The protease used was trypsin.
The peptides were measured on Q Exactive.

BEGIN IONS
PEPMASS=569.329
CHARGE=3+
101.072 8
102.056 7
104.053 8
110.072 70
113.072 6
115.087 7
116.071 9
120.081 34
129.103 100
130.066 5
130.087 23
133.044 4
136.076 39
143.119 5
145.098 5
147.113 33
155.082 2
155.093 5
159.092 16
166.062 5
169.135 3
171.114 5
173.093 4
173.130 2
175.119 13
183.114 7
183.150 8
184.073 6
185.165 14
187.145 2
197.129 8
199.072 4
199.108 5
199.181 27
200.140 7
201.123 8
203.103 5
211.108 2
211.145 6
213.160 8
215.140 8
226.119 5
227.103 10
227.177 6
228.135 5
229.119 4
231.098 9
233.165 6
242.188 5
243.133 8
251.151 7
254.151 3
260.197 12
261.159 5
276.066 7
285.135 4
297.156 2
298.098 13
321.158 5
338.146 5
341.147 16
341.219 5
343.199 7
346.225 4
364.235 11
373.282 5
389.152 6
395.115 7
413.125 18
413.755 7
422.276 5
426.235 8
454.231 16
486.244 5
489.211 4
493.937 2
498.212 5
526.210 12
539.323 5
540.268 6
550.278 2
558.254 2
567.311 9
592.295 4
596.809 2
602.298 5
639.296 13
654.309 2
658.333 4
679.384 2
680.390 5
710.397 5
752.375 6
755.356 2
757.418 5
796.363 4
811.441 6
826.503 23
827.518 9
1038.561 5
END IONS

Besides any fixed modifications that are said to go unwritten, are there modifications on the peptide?
Yes - carbamidomethylation on C4.

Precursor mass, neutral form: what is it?
Evaluating 3 × (m/z − 1.00728) gives 1704.965 Da.

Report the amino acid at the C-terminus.
Lysine (K).

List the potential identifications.
#1 LIHC[+57.0215]DLKPENILLK, probability 99%

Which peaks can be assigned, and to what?
129.103 [y1-H2O]; 110.072 [imm(H)]; 147.113 [y1]; 199.181 [a2]; 130.087 [y1-NH3]; 826.503 [y7]; 413.125 [int HC[+57.0215]D]; 454.231 [int PENI]; 341.147 [int PEN]; 639.296 [b5]; 526.210 [int IHC[+57.0215]D]; 260.197 [y2]; 364.235 [b3]; 567.311 [int PENIL]; 413.755 [y7²⁺]; 102.056 [imm(E)]; 227.177 [b2]; 389.152 [int C[+57.0215]DL]; 752.375 [b6]; 602.298 [b10-NH3²⁺]; 341.219 [int NIL]; 242.188 [y2-H2O]; 373.282 [y3]; 346.225 [b3-H2O]; 133.044 [imm(C(cam))]; 493.937 [y12³⁺]; 187.145 [y3²⁺]